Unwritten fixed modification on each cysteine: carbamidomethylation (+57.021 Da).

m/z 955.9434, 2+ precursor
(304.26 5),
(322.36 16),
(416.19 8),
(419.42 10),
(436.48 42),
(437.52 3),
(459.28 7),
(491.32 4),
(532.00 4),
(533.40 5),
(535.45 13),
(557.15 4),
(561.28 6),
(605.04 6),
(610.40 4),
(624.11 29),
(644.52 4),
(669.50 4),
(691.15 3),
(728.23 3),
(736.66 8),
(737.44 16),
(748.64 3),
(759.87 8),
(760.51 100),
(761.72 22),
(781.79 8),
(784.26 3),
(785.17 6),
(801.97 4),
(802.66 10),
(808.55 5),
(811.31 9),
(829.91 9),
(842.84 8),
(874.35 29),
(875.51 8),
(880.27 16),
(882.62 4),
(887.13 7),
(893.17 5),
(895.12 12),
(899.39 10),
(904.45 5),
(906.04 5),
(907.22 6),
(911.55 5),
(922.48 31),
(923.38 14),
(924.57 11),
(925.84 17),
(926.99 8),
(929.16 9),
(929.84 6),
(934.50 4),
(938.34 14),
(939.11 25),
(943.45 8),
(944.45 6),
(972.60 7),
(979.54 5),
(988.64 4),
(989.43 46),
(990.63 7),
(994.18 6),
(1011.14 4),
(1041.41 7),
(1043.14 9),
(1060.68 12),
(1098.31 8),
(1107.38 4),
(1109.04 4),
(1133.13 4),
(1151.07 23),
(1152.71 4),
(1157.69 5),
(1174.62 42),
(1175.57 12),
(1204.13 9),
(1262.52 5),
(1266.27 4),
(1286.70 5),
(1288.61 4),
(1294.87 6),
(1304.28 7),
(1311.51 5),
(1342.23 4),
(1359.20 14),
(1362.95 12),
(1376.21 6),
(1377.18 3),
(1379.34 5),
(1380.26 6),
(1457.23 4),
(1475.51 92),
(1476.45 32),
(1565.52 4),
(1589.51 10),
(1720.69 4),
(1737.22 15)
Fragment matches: 304.26 -> y(2)-H2O; 322.36 -> y(2); 419.42 -> y(3)-NH3; 436.48 -> y(3); 437.52 -> y(3) 13C; 459.28 -> b(3)-H2O; 535.45 -> y(4); 624.11 -> b(4); 644.52 -> y(11)^2+; 737.44 -> b(5); 760.51 -> y(6); 811.31 -> y(13)^2+; 874.35 -> y(7); 875.51 -> y(7) 13C; 904.45 -> b(7)-H2O; 922.48 -> b(7); 923.38 -> b(7) 13C; 972.60 -> y(8)-NH3; 989.43 -> y(8); 1060.68 -> y(9); 1157.69 -> y(10)-NH3; 1174.62 -> y(10); 1175.57 -> y(10) 13C; 1475.51 -> b(12); 1476.45 -> b(12) 13C
Putative peptide: [+27.9949]-FDWFLNADNPQVNFR (prob. 0.90)
Calculated mass: 1909.8747 Da; Error: -1.3 ppm; Share of listed intensity explained: 52%; Neutral mass: 1909.872 Da

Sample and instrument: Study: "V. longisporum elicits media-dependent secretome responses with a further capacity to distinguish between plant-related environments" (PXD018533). Derived from Verticillium longisporum. Sample conditions: strain: Vl43; material: culture supernatant (exoproteome); medium: simulated xylem medium; time: 4 days in test medium after 4 days pre-culture. The digesting enzyme was trypsin. The spectra come from LTQ Orbitrap Velos, and fragmentation was by CID. Fragment m/z values are accurate only to about 0.5.